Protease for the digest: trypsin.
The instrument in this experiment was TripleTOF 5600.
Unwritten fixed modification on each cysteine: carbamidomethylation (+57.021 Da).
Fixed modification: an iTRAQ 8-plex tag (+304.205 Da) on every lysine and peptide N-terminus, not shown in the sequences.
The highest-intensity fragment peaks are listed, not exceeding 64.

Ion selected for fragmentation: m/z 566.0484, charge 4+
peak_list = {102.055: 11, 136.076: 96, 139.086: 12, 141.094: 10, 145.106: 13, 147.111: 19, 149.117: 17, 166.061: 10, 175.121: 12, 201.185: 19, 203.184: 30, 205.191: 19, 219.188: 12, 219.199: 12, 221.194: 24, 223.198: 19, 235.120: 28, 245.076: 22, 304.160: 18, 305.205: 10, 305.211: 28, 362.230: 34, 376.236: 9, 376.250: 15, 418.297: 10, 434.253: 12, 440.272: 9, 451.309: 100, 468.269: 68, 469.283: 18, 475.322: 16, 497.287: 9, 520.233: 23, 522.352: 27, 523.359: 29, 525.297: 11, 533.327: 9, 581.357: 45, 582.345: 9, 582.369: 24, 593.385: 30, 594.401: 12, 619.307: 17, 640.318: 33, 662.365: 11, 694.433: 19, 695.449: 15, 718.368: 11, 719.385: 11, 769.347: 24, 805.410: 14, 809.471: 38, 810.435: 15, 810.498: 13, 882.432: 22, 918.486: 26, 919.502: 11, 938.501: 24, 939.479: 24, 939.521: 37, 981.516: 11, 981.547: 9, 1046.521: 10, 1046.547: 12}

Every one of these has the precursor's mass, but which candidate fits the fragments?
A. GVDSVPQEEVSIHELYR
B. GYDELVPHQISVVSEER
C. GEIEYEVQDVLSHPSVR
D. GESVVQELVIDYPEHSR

Candidate B: GYDELVPHQISVVSEER.

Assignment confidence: very high, 99%
Identified fragments: y1 175.12; y2 304.16; y4 520.23; y5 619.31; y6 718.37; y7 805.41; y8 918.49; y9 1046.55; b1 362.23; b2 525.30; b3 640.32; b6 981.52; imm(E) 102.06; imm(Y) 136.08; intact tag 305.21